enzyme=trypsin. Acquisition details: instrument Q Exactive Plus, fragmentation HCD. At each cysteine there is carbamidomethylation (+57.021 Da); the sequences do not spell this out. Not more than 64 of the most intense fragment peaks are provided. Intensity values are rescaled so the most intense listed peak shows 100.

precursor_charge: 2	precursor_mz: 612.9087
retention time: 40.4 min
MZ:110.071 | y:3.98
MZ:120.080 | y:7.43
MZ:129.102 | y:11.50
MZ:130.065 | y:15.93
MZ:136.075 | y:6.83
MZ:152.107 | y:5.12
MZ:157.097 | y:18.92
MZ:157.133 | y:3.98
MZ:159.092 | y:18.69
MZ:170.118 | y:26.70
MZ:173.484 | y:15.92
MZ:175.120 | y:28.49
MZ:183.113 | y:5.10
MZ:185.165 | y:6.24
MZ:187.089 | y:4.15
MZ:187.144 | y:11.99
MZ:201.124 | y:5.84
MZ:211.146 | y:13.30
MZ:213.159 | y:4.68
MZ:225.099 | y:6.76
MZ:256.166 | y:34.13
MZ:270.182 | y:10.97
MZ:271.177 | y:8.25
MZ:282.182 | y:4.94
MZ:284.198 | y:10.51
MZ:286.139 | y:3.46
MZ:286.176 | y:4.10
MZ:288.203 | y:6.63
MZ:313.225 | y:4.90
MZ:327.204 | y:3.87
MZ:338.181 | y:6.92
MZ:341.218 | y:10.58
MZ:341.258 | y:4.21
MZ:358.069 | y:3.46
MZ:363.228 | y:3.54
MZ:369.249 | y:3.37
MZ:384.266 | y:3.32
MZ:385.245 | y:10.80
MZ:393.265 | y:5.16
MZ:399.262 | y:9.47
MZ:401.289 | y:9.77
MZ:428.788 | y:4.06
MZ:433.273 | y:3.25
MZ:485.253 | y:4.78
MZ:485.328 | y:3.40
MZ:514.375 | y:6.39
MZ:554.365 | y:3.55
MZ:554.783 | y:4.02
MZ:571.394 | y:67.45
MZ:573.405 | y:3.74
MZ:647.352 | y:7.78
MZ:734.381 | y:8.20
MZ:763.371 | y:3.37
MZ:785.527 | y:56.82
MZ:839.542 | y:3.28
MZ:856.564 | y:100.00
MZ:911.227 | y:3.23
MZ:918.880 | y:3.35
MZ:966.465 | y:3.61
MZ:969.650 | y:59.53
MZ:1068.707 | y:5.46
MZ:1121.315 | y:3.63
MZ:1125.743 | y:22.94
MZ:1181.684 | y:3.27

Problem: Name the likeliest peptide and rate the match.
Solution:
  VGVLAK[hydroxyisobutyryl]GLLLR, 90%

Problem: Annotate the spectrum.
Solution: 129.102: a2 | 157.097: b2 | 175.120: y1 | 185.165: VL-28 internal | 213.159: VL internal | 256.166: b3 | 270.182: GVL internal | 271.177: y2-17 | 284.198: VLA internal | 286.176: AK[hydroxyisobutyryl] internal | 288.203: y2 | 341.218: GVLA internal | 341.258: a4 | 369.249: b4 | 384.266: y3-17 | 385.245: K[hydroxyisobutyryl]GL internal | 393.265: y6^2 | 399.262: LAK[hydroxyisobutyryl] internal | 401.289: y3 | 428.788: y7^2 | 485.328: y8^2 | 514.375: y4 | 554.365: y5-17 | 571.394: y5 | 785.527: y6 | 839.542: y7-17 | 856.564: y7 | 969.650: y8 | 1068.707: y9 | 1125.743: y10

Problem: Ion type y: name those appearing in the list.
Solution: y1, y2, y3, y4, y5, y6, y7, y8, y9 and y10.